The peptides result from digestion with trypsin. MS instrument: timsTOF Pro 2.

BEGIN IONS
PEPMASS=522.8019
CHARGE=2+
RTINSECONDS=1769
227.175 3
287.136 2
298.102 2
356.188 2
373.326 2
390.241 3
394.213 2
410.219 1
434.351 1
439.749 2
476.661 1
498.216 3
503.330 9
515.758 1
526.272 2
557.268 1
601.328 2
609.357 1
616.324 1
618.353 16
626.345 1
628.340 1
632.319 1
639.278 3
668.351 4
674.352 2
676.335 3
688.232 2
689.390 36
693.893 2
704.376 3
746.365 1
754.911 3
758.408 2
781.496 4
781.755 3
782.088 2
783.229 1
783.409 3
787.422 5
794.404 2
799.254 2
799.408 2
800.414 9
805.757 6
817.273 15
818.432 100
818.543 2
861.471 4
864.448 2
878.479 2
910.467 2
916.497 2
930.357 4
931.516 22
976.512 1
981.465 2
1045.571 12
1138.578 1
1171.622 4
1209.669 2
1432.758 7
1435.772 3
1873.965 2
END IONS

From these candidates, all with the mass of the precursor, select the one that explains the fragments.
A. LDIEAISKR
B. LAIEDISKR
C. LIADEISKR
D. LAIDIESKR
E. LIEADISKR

Choice E (LIEADISKR). How many b and y ions match? 3 for A, 4 for B, 5 for C, 2 for D and 7 for E.

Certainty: secure
Interpreted peaks: 227.18 (b2), 390.24 (y3), 503.33 (y4), 601.33 (y5-NH3), 618.35 (y5), 689.39 (y6), 800.41 (y7-H2O), 818.43 (y7), 931.52 (y8)